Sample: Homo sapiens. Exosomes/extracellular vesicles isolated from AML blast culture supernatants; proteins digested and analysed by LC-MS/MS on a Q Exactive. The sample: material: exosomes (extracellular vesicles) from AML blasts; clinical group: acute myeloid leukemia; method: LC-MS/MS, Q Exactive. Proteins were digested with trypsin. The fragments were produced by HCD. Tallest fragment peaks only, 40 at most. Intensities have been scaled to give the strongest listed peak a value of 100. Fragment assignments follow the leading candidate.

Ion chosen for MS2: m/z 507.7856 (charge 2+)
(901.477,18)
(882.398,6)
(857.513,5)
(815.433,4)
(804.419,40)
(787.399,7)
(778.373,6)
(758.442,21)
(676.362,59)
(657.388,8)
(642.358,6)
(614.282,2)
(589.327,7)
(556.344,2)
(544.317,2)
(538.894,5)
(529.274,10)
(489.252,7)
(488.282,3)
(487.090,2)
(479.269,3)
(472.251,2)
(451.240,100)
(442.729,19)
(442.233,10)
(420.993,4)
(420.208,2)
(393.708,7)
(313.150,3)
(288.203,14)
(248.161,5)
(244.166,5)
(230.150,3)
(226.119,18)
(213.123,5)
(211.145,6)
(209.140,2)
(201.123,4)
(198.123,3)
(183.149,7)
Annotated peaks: 288.203 [y2 +LR]; 488.282 [y4 +AE]; 589.327 [y5 +T]; 676.362 [y6 +S]; 804.419 [y7 +Q]; 901.477 [y8 +P]; 451.240 [y8++]; 211.145 [b2 +IP]; 787.399 [y7-NH3]; 393.708 [y7-H2O++]; 442.233 [y8-H2O++]; 442.729 [y8-NH3++]; 183.149 [a2]; 198.123 [int PQ-CO]; 226.119 [int PQ]; 313.150 [int PQS]; 614.282 [int PQSTAE]
Best match: IPQSTAELR
Posterior probability: 99%
Modified residues: none; Chemical formula: C43H75N13O15; Calculated monoisotopic mass: 1013.5506 Da; Precursor error: +6.0 ppm; Source protein: Slit homolog 1 protein (SLIT1, O75093); Precursor neutral mass: 1013.557 Da; Residues whose order the peaks leave open: A6-E7, L8-R9